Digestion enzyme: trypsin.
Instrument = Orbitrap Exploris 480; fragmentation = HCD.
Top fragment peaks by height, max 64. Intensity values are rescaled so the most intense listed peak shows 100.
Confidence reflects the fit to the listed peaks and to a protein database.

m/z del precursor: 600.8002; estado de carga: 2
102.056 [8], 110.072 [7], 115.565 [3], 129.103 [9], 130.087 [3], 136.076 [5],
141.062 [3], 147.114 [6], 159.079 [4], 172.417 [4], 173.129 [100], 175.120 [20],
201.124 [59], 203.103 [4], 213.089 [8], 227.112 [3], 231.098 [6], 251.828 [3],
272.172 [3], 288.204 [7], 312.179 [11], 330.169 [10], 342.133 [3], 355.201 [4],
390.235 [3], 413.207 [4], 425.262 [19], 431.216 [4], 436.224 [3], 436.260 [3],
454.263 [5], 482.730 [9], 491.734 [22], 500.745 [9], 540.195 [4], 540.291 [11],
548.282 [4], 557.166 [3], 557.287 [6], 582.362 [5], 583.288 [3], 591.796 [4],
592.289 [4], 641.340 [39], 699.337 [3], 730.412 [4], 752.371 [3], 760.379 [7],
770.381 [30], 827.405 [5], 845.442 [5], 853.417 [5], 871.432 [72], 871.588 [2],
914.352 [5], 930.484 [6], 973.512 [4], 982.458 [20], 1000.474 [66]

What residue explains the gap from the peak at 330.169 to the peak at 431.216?
Spacing 101.047 -> threonine (T), residue mass 101.048.

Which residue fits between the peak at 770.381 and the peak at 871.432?
gap=101.051; residue=threonine (T); residue mass=101.048

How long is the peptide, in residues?
10 residues in total.

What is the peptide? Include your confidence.
SLETETDIHR
Confidence: 0.99

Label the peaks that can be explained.
y1 175.120, y2 312.179, y3 425.262, y4 540.291, y5 641.340, y6 770.381, y7 871.432, y7^2 436.224, y8 1000.474, y8^2 500.745, y9^2 557.287, b2 201.124, b3 330.169, b4 431.216, y6-H2O 752.371, y7-H2O 853.417, y8-H2O 982.458, y8-H2O^2 491.734, y9-H2O^2 548.282, b4-H2O 413.207, a2 173.129, parent-H2O^2 591.796, parent-NH3^2 592.289, int ET-CO 203.103, int ET-H2O 213.089, int ET 231.098, imm. E 102.056, imm. H 110.072